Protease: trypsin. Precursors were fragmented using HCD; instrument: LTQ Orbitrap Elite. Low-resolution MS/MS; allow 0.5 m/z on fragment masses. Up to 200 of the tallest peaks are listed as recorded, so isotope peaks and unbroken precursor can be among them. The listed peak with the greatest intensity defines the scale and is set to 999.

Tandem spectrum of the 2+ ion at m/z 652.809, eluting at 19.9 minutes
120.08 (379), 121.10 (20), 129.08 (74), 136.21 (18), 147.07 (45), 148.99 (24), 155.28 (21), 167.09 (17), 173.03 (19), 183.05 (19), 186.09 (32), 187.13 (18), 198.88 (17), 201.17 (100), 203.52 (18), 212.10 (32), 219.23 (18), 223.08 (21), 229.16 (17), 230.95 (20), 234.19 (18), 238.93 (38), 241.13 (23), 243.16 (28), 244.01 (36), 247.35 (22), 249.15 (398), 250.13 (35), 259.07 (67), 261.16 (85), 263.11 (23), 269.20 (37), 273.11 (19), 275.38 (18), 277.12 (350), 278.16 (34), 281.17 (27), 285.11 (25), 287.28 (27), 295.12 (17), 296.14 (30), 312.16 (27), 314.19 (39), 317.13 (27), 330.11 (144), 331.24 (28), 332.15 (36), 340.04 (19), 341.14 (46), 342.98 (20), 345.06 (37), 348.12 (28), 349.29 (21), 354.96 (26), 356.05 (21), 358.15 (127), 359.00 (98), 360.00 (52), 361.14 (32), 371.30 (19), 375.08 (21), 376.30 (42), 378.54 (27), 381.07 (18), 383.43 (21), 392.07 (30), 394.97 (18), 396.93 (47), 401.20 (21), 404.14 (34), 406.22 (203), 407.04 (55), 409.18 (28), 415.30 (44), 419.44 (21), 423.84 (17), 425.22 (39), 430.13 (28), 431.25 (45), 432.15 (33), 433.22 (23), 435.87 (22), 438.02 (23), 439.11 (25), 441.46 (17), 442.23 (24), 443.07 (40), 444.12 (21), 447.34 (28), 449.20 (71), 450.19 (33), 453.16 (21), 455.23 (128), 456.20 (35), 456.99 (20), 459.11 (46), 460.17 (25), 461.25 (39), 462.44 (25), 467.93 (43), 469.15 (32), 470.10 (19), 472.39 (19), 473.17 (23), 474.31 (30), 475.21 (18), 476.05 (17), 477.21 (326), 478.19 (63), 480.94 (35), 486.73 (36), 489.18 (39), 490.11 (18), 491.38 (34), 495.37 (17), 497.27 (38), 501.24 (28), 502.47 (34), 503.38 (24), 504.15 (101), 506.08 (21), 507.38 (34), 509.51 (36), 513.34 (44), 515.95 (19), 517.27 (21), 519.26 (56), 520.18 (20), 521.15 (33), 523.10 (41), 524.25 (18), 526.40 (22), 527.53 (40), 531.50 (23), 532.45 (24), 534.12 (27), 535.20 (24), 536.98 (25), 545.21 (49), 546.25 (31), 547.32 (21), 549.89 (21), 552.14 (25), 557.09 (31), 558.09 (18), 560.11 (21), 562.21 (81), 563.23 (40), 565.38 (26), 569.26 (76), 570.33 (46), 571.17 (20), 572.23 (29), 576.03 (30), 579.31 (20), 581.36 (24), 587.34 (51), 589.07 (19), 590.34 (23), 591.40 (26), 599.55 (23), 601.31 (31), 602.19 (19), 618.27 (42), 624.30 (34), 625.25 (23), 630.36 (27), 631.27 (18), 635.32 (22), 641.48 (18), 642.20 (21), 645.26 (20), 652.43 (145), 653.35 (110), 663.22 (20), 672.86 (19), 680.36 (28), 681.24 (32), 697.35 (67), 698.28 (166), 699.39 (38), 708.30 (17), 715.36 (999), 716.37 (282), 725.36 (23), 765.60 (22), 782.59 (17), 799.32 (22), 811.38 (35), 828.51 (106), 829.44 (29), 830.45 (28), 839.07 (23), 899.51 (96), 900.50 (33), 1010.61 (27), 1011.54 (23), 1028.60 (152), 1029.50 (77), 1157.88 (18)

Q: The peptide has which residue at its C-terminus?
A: Residue: lysine (K).

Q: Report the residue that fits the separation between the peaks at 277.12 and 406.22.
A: That is a gap of 129.10, so it matches glutamate (E) (residue mass 129.04).

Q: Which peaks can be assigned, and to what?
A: 147.07 y1, 261.16 y2, 376.30 y3, 447.34 y4, 504.15 y5, 618.27 y6, 715.36 y7, 828.51 y8, 899.51 y9, 1028.60 y10, 277.12 b2, 406.22 b3, 477.21 b4, 590.34 b5, 601.31 y6-NH3, 697.35 y7-H2O, 698.28 y7-NH3, 249.15 a2, 449.20 a4, 562.21 a5, 358.15 y3-H2O or y7²⁺, 407.04 b3+i, 478.19 b4+i, 699.39 y7-NH3+i, 716.37 y7+i, 829.44 y8+i, 900.50 y9+i, 1029.50 y10+i

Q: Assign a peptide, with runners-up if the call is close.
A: FEEAIPNGADNK, very high

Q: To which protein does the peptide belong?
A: Transposase IS66 (Ccel_1836, B8I341, Ruminiclostridium cellulolyticum), residues 340 to 351 (other genes whose proteins hold it: 1).

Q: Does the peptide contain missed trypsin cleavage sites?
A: It has none.

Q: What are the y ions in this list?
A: y1, y2, y3, y4, y5, y6, y7, y8, y9 and y10.